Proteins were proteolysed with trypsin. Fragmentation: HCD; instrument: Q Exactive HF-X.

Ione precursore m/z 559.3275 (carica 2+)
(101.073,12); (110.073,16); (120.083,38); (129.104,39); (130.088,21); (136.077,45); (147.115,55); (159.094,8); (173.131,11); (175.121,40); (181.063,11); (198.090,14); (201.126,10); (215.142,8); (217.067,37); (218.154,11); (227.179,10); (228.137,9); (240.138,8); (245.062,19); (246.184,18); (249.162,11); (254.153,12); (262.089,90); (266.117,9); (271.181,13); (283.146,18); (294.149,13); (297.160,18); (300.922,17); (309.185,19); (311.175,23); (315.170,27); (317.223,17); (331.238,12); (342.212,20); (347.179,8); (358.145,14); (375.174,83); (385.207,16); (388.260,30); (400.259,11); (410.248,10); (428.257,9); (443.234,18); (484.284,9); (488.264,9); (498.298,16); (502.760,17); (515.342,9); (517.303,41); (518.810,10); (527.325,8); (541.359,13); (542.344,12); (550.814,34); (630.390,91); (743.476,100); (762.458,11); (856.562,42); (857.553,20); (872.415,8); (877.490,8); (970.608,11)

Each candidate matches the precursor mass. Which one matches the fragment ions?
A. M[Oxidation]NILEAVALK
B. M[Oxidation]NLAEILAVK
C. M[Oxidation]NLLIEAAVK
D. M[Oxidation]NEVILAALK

Select C (M[Oxidation]NLLIEAAVK). b and y ions that find a matching peak: 8 for A, 8 for B, 11 for C and 5 for D.

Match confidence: firm
Assigned peaks:
* 129.104 = y_1-H2O
* 130.088 = y_1-NH3
* 147.115 = y_1
* 198.090 = b_2-CH4SO
* 227.179 = int(LL)
* 228.137 = int(NL)
* 245.062 = b_2-NH3
* 246.184 = y_2
* 262.089 = b_2
* 311.175 = b_3-CH4SO
* 317.223 = y_3
* 347.179 = a_3
* 358.145 = b_3-NH3
* 375.174 = b_3
* 388.260 = y_4
* 488.264 = b_4
* 517.303 = y_5
* 527.325 = parent-CH4SO++
* 550.814 = parent-NH3++
* 630.390 = y_6
* 743.476 = y_7
* 856.562 = y_8
* 970.608 = y_9